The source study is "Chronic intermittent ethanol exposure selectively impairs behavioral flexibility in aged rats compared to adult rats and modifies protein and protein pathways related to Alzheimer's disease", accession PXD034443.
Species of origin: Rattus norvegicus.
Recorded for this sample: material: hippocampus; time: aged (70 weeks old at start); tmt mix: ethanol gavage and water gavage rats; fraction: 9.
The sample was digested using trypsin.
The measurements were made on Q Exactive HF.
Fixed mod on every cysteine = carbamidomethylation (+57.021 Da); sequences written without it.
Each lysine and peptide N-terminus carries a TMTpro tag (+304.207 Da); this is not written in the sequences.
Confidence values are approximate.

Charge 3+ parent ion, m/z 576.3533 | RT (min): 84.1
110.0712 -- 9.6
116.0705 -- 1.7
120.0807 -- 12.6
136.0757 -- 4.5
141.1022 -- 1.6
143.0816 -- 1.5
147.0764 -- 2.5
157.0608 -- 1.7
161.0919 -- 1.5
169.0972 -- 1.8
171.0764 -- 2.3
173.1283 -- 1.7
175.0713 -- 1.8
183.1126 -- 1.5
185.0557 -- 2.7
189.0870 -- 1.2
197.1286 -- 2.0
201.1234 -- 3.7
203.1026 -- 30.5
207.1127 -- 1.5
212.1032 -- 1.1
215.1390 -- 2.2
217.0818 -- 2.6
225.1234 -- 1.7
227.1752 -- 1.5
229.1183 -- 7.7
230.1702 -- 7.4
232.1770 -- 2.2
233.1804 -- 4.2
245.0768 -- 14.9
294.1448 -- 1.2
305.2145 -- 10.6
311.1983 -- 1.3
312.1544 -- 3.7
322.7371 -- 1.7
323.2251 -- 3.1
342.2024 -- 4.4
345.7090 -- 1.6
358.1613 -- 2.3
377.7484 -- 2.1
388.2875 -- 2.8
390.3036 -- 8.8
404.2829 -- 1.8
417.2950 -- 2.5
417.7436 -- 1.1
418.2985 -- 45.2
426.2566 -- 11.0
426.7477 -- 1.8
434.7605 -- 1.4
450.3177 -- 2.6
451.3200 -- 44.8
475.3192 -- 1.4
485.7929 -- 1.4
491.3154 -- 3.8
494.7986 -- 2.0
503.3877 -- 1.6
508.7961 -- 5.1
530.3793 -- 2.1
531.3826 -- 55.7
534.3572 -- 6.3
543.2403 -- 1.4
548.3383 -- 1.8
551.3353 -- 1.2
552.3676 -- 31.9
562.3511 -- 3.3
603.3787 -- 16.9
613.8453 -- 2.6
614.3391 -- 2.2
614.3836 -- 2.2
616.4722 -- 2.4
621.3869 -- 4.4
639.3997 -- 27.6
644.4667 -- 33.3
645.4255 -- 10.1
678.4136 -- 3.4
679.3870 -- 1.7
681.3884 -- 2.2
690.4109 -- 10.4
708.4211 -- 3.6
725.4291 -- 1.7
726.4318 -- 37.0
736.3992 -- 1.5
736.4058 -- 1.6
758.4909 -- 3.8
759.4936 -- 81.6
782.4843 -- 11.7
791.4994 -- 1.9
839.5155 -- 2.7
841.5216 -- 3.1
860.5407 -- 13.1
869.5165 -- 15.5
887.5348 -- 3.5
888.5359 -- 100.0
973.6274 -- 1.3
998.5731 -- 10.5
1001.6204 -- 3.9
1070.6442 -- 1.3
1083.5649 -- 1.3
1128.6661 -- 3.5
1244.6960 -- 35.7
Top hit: ILLDELSSTK
Assignment confidence: 99%
Mods: only the fixed ones | Molecular formula: C65[13C]14H137N13[15N]4O24 | Calculated mass: 1726.0373 Da | Precursor mass error: +0.4 ppm | Source protein: Protein prenyltransferase alpha subunit repeat containing 1 (Ptar1, D3ZWG9) | Protein's organism: Rattus norvegicus | Observed mass: 1726.038 Da | Stretches of unproven order: none
Peak assignments: {"451.3200": "y1", "552.3676": "y2", "639.3997": "y3", "726.4318": "y4", "839.5155": "y5", "418.2985": "b1", "531.3826": "b2", "644.4667": "b3", "759.4936": "b4", "888.5359": "b5", "1001.6204": "b6", "534.3572": "y2-H2O", "621.3869": "y3-H2O", "311.1983": "y3-H2O++", "708.4211": "y4-H2O", "1070.6442": "b7-H2O", "390.3036": "a1", "503.3877": "a2", "616.4722": "a3", "860.5407": "a5", "973.6274": "a6", "147.0764": "internal SS-CO", "157.0608": "internal SS-H2O", "161.0919": "internal ST-CO", "171.0764": "internal ST-H2O", "173.1283": "internal LS-CO", "175.0713": "internal SS", "183.1126": "internal LS-H2O", "189.0870": "internal ST", "201.1234": "internal LS", "217.0818": "internal DE-CO", "227.1752": "internal LL", "229.1183": "internal LD", "245.0768": "internal DE", "342.2024": "internal LLD", "358.1613": "internal LDE", "305.2145": "tag ion"}